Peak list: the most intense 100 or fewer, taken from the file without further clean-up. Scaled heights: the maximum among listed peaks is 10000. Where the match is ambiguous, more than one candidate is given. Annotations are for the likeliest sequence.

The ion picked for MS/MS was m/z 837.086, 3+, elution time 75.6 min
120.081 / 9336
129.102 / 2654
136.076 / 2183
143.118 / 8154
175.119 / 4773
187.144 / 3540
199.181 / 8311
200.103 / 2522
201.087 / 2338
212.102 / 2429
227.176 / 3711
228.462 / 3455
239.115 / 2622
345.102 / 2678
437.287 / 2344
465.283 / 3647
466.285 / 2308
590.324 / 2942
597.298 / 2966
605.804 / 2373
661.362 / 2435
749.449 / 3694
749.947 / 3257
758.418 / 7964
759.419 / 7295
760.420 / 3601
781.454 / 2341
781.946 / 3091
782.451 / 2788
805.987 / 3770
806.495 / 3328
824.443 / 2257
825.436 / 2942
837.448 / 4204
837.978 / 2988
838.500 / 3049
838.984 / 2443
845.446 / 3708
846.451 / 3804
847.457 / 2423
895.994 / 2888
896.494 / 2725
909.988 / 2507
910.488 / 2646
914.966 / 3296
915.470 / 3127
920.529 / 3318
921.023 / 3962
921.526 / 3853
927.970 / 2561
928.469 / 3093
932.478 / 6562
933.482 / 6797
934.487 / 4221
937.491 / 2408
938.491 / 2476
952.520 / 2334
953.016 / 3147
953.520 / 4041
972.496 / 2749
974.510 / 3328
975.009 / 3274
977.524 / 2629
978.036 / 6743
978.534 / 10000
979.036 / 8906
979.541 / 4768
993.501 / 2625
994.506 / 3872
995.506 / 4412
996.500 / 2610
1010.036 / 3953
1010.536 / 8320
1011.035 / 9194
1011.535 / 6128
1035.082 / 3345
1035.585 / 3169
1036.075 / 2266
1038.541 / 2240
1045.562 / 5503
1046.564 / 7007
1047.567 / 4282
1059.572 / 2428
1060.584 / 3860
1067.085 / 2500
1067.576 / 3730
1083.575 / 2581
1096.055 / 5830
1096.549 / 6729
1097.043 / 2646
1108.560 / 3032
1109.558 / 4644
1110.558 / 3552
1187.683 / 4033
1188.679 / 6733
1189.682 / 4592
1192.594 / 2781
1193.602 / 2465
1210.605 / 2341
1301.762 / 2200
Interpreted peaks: 993.50 = b8 | 909.99 = b16²⁺ | 974.51 = b17²⁺ | 1038.54 = b18²⁺ | 1096.06 = b19²⁺ | 1210.61 = b21²⁺ | 200.10 = y2-H2O | 201.09 = y2-NH3 | 120.08 = imm. F | 136.08 = imm. Y | 910.49 = b16²⁺ isotope | 975.01 = b17²⁺ isotope | 1096.55 = b19²⁺ isotope | 1097.04 = b19²⁺ 2nd isotope
First choice: FYVRGSPWVSVVDRVAEQDTQA (strong, 90%)
PTMs: none; Formula: C112H169N31O35; Calculated mass: 2508.2397 Da; Intensity explained: 13%; Backbone bonds with an ion: 6 of 21; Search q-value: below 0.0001; Protein: DNA-3-methyladenine glycosylase (MPG, P29372); Location: 277-298; Taxon: Homo sapiens; Neutral mass: 2508.236 Da; Order not shown by the fragments: F1-W8, V9-A16, T20-Q21

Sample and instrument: Sample: Homo sapiens. The sample: strain: HEK-293T; material: nuclear extract; extract: mNeonGreen-Trap immunoprecipitation. Protease for the digest: trypsin. Peptides were fragmented with HCD and the spectra were recorded on Orbitrap Exploris 480.